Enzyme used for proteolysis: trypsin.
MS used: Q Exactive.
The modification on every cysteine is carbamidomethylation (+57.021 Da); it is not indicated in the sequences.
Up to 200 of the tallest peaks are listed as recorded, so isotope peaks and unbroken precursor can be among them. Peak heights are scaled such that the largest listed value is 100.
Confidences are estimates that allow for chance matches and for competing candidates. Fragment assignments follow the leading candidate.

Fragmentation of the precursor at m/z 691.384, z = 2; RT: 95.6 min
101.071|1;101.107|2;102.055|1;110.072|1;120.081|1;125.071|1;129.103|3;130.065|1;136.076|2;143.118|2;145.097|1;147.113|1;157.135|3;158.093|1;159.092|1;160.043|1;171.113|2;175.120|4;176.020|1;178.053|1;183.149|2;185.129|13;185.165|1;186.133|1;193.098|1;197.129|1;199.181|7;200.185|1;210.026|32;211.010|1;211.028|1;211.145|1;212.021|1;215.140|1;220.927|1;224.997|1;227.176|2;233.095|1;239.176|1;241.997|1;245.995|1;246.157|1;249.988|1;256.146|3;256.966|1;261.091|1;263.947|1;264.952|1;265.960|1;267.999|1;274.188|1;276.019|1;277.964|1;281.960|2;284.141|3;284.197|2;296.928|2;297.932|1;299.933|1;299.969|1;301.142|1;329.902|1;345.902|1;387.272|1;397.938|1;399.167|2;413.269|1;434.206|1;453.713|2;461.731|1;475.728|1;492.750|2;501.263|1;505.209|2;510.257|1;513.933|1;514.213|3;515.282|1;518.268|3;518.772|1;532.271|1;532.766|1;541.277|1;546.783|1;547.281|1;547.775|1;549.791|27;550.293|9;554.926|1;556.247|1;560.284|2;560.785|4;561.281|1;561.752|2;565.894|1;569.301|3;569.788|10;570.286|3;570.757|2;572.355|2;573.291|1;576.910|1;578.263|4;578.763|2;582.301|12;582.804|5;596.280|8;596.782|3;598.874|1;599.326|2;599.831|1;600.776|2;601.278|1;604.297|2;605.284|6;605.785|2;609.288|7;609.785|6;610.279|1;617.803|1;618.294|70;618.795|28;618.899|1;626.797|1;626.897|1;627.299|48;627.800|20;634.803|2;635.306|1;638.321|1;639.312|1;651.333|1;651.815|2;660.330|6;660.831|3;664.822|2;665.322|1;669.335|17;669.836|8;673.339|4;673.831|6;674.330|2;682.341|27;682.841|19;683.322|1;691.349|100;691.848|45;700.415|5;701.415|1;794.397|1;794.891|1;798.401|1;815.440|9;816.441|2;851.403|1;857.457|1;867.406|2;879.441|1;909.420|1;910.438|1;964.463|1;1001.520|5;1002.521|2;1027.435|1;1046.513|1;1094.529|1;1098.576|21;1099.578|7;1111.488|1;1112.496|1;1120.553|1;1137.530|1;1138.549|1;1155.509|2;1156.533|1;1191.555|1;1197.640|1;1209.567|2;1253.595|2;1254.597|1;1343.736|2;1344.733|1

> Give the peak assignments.
y_1	175.120
y_2	274.188
y_3	387.272
y_5	572.355
y_6	700.415
y_7	815.440
y_8	1001.520
y_8^2	501.263
y_9	1098.576
y_9^2	549.791
y_10	1197.640
y_10^2	599.326
b_2	185.129
b_3	284.197
y_1-NH3	158.093
y_8-NH3^2	492.750
y_9-NH3^2	541.277
a_2	157.135
internal PWD	399.167
imm Q	101.071
imm W	159.092
b_2 iso1	186.133
y_9^2 iso1	550.293
y_10^2 iso1	599.831
y_6 iso1	701.415
y_7 iso1	816.441
y_8 iso1	1002.521
y_9 iso1	1099.578

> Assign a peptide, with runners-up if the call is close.
LAVPWDQGQIVR [0.99]